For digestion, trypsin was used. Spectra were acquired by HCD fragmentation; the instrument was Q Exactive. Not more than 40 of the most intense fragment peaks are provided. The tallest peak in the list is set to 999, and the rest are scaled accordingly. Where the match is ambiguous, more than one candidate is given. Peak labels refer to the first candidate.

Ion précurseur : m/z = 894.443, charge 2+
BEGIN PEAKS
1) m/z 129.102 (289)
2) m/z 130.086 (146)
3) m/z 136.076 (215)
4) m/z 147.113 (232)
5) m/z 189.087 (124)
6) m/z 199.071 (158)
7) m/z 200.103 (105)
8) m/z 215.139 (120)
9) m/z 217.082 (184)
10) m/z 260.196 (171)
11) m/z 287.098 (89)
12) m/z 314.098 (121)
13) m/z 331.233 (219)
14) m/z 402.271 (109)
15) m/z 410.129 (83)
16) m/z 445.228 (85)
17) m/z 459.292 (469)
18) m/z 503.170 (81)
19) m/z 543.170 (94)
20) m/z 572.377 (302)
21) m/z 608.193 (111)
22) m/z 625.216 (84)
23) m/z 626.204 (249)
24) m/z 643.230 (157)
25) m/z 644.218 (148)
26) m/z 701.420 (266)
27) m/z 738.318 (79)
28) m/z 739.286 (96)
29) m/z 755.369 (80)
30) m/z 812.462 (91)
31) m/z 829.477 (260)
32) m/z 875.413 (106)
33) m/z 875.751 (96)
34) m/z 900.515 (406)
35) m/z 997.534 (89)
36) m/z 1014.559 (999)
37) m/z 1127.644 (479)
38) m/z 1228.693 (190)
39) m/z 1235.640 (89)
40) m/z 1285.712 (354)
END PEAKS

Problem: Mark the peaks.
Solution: 147.113 y1 +K; 260.196 y2 +L; 331.233 y3 +A; 402.271 y4 +A; 459.292 y5 +G; 572.377 y6 +L; 701.420 y7 +E; 829.477 y8 +Q; 900.515 y9 +A; 1014.559 y10 +N; 1127.644 y11 +I; 1228.693 y12 +T; 1285.712 y13 +G; 217.082 b2 +DT; 503.170 b5 +DGN; 129.102 y1-H2O; 130.086 y1-NH3; 997.534 y10-NH3; 199.071 b2-H2O; 314.098 b3-H2O; 543.170 b6-NH3; 643.230 b7-H2O; 644.218 b7-NH3; 189.087 a2; 200.103 int(AQ); 215.139 int(TI); 287.098 int(DGN)

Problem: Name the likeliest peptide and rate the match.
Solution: DTDGNGTINAQELGAALK (99%)

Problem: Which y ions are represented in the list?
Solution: y1, y2, y3, y4, y5, y6, y7, y8, y9, y10, y11, y12 and y13.

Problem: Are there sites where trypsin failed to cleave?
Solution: No missed sites.